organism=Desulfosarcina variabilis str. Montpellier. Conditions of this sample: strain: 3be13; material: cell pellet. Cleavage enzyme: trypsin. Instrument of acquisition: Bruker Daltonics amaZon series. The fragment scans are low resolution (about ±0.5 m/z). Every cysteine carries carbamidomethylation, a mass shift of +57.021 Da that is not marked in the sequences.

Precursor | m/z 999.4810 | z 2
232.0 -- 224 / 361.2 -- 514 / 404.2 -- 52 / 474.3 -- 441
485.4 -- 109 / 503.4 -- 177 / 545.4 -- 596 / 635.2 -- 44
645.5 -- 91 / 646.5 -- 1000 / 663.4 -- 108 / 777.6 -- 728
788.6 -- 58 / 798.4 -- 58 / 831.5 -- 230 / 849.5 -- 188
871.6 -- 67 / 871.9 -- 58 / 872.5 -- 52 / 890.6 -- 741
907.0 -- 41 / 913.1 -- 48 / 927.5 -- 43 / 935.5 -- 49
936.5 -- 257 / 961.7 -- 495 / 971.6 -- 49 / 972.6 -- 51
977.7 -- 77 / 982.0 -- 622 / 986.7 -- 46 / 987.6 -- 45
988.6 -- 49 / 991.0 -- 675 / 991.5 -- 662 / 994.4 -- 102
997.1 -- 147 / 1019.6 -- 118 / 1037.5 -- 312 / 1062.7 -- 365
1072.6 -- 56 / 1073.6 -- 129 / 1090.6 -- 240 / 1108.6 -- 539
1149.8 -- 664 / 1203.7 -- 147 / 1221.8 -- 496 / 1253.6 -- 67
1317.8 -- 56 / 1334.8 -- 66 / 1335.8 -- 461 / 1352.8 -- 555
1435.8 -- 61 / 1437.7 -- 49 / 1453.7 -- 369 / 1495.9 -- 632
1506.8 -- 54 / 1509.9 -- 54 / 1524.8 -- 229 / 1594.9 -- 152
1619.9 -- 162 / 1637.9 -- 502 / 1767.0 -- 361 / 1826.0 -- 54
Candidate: GAGAFVCGESTALMTALEGR
Confidence in the match: confident, 99%
Mods: only the fixed ones
Molecular formula: C83H136N24O29S2
Explained intensity: 78%
Backbone bonds with an ion: 16 of 19
Protein: NADH-quinone oxidoreductase subunit F (DSCO28_20310, A0A5K8A0T3)
Protein positions: 298-317
Observed mass: 1996.947 Da
Peak annotations: 361.2 -> y3; 474.3 -> y4; 485.4 -> b6-H2O; 503.4 -> b6; 545.4 -> y5; 645.5 -> b7-H2O; 646.5 -> y6; 663.4 -> b7; 777.6 -> y7; 831.5 -> b9-H2O; 849.5 -> b9; 871.6 -> y16++; 890.6 -> y8; 907.0 -> y17++; 935.5 -> y18++; 936.5 -> b10; 961.7 -> y9; 1019.6 -> b11-H2O; 1037.5 -> b11; 1062.7 -> y10; 1090.6 -> b12-H2O; 1108.6 -> b12; 1149.8 -> y11; 1203.7 -> b13-H2O; 1221.8 -> b13; 1317.8 -> y13-H2O; 1334.8 -> b14-H2O; 1335.8 -> y13; 1352.8 -> b14; 1435.8 -> b15-H2O; 1453.7 -> b15; 1495.9 -> y14; 1506.8 -> b16-H2O; 1524.8 -> b16; 1594.9 -> y15; 1619.9 -> b17-H2O; 1637.9 -> b17; 1767.0 -> b18